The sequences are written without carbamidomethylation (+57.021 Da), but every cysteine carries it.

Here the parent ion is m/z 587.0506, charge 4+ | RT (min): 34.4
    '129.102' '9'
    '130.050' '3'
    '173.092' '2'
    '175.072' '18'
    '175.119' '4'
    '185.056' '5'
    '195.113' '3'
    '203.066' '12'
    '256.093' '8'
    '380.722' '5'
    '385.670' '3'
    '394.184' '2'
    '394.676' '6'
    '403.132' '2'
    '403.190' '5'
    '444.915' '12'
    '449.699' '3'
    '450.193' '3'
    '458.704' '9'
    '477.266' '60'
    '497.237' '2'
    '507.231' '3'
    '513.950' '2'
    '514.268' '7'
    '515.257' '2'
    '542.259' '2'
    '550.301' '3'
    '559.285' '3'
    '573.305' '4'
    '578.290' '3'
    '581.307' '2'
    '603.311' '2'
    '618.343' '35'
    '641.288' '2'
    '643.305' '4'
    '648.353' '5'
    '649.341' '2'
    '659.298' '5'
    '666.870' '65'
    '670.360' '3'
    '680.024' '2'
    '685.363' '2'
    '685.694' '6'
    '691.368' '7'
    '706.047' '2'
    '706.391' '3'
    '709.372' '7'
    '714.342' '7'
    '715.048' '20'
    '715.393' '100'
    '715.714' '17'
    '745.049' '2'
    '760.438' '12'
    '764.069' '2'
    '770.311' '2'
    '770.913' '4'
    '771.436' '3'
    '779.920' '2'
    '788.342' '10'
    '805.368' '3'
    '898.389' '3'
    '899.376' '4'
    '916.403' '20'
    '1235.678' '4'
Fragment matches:
a(2) 175.07
y(1) 175.12
b(2)-18 185.06
int(PP) 195.11
b(2) 203.07
b(3)-18 256.09
y(6)(2+) 380.72
b(7)-18(2+) 385.67
b(7)(2+) 394.68
y(11)(3+) 444.92
b(8)-18(2+) 449.70
b(8)-17(2+) 450.19
b(8)(2+) 458.70
y(12)(3+) 477.27
b(9)(2+) 507.23
int(PPPSY) 542.26
y(4) 550.30
int(PPSYK) 573.31
y(10)(2+) 618.34
b(6)-18 641.29
y(16)(3+) 648.35
b(6) 659.30
y(11)(2+) 666.87
int(PPPSYK) 670.36
y(17)(3+) 691.37
y(12)-18(2+) 706.39
y(18)(3+) 715.05
y(12)(2+) 715.39
y(6) 760.44
y(13)-17(2+) 770.91
b(7) 788.34
b(8)-18 898.39
b(8)-17 899.38
b(8) 916.40
y(10) 1235.68
Rank 1: DSAEKQEQPPPSYKPLFLDR
ID confidence: 0.99
PTMs: none | Precursor mass error: +1.4 ppm | Intensity explained: 81% | Bonds covered: 11 of 19 | Order not shown by the fragments: D1-S2, K5-Q6, P11-K14, P15-L16, F17-D19

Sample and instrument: The sample: run type: standard. The experiment used HCD for fragmentation. Material: synthetic peptides.